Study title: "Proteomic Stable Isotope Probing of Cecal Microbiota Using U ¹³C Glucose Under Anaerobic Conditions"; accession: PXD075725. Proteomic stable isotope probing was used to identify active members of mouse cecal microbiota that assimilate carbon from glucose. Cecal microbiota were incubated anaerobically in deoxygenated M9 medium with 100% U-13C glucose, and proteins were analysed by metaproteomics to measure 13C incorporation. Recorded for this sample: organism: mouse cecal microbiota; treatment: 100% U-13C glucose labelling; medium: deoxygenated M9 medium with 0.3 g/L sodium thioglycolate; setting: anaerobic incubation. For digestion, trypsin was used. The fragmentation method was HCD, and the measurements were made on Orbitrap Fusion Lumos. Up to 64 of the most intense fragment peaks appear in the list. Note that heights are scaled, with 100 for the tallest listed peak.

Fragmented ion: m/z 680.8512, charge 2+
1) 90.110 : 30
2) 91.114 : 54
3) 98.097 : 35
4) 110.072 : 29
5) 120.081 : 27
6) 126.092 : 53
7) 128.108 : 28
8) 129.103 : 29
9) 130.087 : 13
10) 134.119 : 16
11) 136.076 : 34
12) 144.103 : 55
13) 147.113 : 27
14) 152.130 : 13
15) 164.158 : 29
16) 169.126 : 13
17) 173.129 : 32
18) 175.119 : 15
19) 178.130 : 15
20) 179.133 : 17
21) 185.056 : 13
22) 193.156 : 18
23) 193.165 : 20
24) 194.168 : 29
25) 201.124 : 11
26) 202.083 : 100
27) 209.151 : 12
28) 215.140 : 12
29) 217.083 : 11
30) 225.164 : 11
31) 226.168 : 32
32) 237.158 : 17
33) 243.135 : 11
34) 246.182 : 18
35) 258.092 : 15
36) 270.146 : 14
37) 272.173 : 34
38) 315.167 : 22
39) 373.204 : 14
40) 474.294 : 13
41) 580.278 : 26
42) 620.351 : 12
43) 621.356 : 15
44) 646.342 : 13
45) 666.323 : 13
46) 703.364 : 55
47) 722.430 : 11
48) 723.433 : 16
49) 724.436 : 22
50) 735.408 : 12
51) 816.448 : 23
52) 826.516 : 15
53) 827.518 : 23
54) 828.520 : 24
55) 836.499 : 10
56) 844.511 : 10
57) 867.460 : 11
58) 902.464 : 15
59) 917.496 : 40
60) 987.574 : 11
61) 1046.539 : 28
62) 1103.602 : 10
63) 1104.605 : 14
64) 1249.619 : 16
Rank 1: SNIETLGGDVEVK
Confidence: high
Chemical formula: C57H97N15O23
Theoretical neutral mass: 1359.6882 Da
Precursor error: -0.2 ppm
Bonds covered: 9 of 12
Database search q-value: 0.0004
Neutral mass: 1359.688 Da
Order taken from the database: S1-N2, G8-D9, V10-E11
Fragment ions:
| m/z | ion |
|---|---|
| 147.113 | y1 |
| 246.182 | y2 |
| 474.294 | y4 |
| 646.342 | y6 |
| 703.364 | y7 |
| 816.448 | y8 |
| 917.496 | y9 |
| 1046.539 | y10 |
| 202.083 | b2 |
| 315.167 | b3 |
| 129.103 | y1-18 |
| 130.087 | y1-17 |
| 185.056 | b2-17 |